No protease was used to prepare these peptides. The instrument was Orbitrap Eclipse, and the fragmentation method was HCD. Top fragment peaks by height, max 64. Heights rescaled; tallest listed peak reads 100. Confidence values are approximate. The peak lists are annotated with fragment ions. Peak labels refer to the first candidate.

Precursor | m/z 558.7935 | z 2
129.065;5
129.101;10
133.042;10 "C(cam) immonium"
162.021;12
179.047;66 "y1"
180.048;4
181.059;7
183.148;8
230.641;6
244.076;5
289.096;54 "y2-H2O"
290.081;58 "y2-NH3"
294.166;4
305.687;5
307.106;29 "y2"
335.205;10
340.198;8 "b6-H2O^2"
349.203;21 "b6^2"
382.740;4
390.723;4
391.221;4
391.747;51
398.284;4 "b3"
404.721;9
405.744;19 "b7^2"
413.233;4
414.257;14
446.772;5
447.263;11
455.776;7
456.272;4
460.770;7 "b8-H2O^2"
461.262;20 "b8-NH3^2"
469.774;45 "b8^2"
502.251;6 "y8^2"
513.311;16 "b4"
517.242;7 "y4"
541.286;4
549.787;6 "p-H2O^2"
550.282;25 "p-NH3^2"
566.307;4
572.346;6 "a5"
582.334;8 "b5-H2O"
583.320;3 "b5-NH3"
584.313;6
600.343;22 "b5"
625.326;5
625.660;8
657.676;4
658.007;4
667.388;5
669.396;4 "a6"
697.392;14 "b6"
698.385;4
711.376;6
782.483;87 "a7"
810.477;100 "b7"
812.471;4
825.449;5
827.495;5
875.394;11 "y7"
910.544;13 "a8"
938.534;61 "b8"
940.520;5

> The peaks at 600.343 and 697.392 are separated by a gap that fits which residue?
Peak-to-peak difference 97.049; matches proline (P), residue mass 97.053.

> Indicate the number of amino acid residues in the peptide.
9 residues in total.

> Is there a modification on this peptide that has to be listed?
Yes. Modification entry: carbamidomethylation on C9.

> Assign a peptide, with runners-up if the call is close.
IKRDSPIQC(+57.02)
Est. probability: 99%